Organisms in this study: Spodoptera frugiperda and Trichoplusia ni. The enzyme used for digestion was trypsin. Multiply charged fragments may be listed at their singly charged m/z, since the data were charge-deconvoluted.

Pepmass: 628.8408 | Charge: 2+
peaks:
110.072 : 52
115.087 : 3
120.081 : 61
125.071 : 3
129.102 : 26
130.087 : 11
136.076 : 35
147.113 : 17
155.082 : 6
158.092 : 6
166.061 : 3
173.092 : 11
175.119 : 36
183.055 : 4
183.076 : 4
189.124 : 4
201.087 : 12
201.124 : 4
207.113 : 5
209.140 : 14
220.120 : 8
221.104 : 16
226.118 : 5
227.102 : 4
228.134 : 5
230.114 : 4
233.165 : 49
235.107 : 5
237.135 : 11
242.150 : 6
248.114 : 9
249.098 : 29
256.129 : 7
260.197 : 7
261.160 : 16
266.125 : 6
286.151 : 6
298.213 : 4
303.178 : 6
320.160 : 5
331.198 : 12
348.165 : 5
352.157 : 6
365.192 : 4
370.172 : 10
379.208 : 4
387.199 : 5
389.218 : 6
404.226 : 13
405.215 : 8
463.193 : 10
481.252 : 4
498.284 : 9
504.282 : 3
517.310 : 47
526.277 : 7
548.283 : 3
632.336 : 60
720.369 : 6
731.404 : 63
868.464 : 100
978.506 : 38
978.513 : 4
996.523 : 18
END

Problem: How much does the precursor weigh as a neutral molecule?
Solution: In daltons, 1255.667, from (m/z − 1.00728) × 2.

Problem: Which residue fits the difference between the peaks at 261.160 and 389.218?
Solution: Spacing 128.058 -> glutamine (Q), residue mass 128.059.

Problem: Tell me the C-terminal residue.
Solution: Arginine (R)

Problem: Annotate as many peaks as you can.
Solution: 175.119 (y_1), 303.178 (y_2), 404.226 (y_3), 517.310 (y_4), 632.336 (y_5), 731.404 (y_6), 868.464 (y_7), 996.523 (y_8), 261.160 (b_2), 389.218 (b_3), 526.277 (b_4), 158.092 (y_1-17), 286.151 (y_2-17), 387.199 (y_3-17), 978.513 (y_8-18), 233.165 (a_2), 498.284 (a_4), 209.140 (internal HV-28), 230.114 (internal TQ), 237.135 (internal HV), 242.150 (internal LQ), 266.125 (internal QH), 365.192 (internal QHV), 379.208 (internal LQH), 110.072 (imm(H)), 120.081 (imm(F))

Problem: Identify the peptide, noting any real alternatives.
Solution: FLQHVDITQR, probability 99%

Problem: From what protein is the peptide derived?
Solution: Prefoldin subunit 1 (LOC118270405, A0A9R0D6I0, Spodoptera frugiperda), residues 40 to 49.

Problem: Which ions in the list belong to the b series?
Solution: b2, b3 and b4.

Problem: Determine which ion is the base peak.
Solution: The peak at m/z 868.464 is the ion y_7, which here means the last 7 residues (HVDITQR), charge 1+.